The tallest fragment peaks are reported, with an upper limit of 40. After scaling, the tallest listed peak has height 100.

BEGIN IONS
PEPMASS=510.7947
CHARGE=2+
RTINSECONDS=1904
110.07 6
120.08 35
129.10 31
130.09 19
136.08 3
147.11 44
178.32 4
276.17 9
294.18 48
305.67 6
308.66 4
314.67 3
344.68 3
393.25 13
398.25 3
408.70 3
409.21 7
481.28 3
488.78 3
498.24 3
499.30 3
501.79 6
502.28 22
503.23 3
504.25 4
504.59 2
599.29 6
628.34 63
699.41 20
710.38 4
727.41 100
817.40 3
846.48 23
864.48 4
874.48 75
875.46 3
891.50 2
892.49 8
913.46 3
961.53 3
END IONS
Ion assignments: {"120.08": "imm F", "129.10": "y1-H2O", "130.09": "y1-NH3", "147.11": "y1", "276.17": "y2-H2O", "294.18": "y2", "305.67": "b5-H2O++", "314.67": "b5++", "393.25": "y3", "398.25": "b3", "499.30": "b4", "501.79": "precursor-H2O++", "502.28": "precursor-NH3++", "628.34": "b5", "699.41": "a6", "710.38": "b6-NH3", "727.41": "b6", "846.48": "a7", "864.48": "y7", "874.48": "b7"}
Interpretation: RLQTQ(deam)VFK
Confidence: secure
Close rivals: none
Modified residues: deamidation on Q5
Precursor error: -1.5 ppm
Intensity explained: 88%
Bonds covered: 6 of 7
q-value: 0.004
Neutral mass: 1019.575 Da

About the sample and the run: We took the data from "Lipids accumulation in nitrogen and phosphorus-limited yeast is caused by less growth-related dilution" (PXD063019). Species listed for the study: Yarrowia lipolytica and Rhodotorula toruloides. Experimental condition: strain: IFO0880; material: cells; method: label-free data-dependent acquisition, Orbitrap Fusion Lumos. Enzyme used for proteolysis: trypsin. Note that fragmentation was by HCD.